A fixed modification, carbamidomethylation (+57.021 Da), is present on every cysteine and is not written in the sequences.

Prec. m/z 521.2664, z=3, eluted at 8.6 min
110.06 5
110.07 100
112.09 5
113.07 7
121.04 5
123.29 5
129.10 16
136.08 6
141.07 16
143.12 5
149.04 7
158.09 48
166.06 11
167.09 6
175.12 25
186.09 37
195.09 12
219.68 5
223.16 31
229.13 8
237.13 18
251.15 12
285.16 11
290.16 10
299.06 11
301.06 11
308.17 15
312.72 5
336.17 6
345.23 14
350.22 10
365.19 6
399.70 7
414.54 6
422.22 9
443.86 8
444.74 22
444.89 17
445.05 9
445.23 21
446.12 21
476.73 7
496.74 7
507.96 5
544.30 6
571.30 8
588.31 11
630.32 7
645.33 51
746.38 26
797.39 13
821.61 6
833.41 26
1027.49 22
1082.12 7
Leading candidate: NAVHIGHSTGGGEVAR
Reliability: confident
Modified residues: none
Chemical formula: C64H104N24O22
Observed mass: 1560.777 Da
Order not shown by the fragments: N1-A2, G6-H7, G11-E13, V14-A15
Peaks accounted for:
110.06 5 unassigned
110.07 100 imm. H
112.09 5 imm. R-NH3
113.07 7 unassigned
121.04 5 unassigned
123.29 5 unassigned
129.10 16 unassigned
136.08 6 unassigned
141.07 16 unassigned
143.12 5 unassigned
149.04 7 unassigned
158.09 48 a(2)
166.06 11 unassigned
167.09 6 internal GH-CO
175.12 25 y(1)
186.09 37 b(2)
195.09 12 internal GH
219.68 5 unassigned
223.16 31 internal HI-CO
229.13 8 y(2)-NH3
237.13 18 internal VH
251.15 12 internal HI
285.16 11 b(3)
290.16 10 unassigned
299.06 11 unassigned
301.06 11 unassigned
308.17 15 internal AVH
312.72 5 unassigned
336.17 6 unassigned
345.23 14 y(3)
350.22 10 internal VHI
365.19 6 b(7)++
399.70 7 b(8)-H2O++
414.54 6 unassigned
422.22 9 b(4)
443.86 8 unassigned
444.74 22 unassigned
444.89 17 unassigned
445.05 9 unassigned
445.23 21 internal HIGH
446.12 21 unassigned
476.73 7 y(10)-H2O++
496.74 7 unassigned
507.96 5 unassigned
544.30 6 unassigned
571.30 8 unassigned
588.31 11 y(6)
630.32 7 y(13)-H2O++
645.33 51 y(7)
746.38 26 y(8)
797.39 13 unassigned
821.61 6 unassigned
833.41 26 y(9)
1027.49 22 y(11)
1082.12 7 unassigned

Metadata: The digest was prepared with trypsin. Fragmentation: HCD; instrument: Q Exactive.